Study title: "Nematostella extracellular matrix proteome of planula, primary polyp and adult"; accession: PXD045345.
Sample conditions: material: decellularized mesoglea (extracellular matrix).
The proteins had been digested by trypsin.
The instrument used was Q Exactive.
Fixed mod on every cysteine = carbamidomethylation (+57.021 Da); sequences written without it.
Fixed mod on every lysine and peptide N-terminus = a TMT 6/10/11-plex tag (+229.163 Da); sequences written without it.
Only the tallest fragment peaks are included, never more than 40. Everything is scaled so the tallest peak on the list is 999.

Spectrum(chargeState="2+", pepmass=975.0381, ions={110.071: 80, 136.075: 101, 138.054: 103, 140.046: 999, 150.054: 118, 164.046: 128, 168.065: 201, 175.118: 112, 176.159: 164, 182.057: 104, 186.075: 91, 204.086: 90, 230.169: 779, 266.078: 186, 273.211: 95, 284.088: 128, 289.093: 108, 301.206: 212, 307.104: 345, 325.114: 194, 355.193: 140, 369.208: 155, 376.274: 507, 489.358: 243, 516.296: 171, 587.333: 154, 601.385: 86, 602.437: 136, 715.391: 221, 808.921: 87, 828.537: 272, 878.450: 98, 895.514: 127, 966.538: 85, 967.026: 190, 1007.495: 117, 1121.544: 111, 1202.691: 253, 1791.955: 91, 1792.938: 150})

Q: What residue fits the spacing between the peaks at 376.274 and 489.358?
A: It works out to 113.084, which fits leucine or isoleucine (L/I) (residue mass 113.084).

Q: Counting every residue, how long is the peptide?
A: 13 residues.

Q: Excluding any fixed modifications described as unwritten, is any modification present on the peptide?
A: None to report.

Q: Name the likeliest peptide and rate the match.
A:
* ATNAQYENPEILK 0.99

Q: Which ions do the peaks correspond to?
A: intact tag = 230.169; y1 = 376.274; y5 = 828.537; y2 = 489.358; b5 = 715.391; b1 = 301.206; b3 = 516.296; b4 = 587.333; y3 = 602.437; b7 = 1007.495; b8 = 1121.544; immonium Y = 136.075; b6 = 878.450; a1 = 273.211

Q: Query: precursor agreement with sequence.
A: By calculation the m/z is 975.0408, which means an error of -2.8 ppm.

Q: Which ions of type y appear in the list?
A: y1, y2, y3 and y5.

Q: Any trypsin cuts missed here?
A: There are none.